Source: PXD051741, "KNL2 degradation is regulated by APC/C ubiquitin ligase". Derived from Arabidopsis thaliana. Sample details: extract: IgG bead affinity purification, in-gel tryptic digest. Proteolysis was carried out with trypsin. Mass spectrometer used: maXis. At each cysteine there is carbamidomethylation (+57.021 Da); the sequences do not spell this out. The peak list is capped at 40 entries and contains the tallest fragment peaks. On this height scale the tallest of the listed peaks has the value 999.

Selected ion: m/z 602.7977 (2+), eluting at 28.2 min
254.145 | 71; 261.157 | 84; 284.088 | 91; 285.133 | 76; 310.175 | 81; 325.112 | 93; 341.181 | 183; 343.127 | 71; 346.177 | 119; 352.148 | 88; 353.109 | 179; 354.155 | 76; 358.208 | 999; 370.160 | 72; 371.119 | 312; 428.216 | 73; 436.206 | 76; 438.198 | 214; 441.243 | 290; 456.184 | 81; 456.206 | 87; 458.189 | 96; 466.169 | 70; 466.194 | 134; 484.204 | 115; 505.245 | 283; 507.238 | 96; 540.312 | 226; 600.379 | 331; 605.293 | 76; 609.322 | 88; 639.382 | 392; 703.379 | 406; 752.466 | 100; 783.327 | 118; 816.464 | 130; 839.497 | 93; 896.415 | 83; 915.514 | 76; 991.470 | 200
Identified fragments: 261.157 = y2; 284.088 = b3-H2O; 341.181 = y3-NH3; 346.177 = int(VVM[Oxidation]); 358.208 = y3; 371.119 = b4-H2O; 441.243 = y4-CH4SO; 484.204 = b5-H2O; 505.245 = y4; 540.312 = y5-CH4SO; 639.382 = y6-CH4SO; 703.379 = y6; 752.466 = y7-CH4SO; 816.464 = y7; 839.497 = y8-CH4SO
Top hit: EGDSLVVM[Oxidation]PNK [99%]
Mods: oxidation on M8
Calculated mass: 1203.5805 Da
Precursor mass error: +0.3 ppm
Explained intensity: 59%
Bonds covered: 5 of 10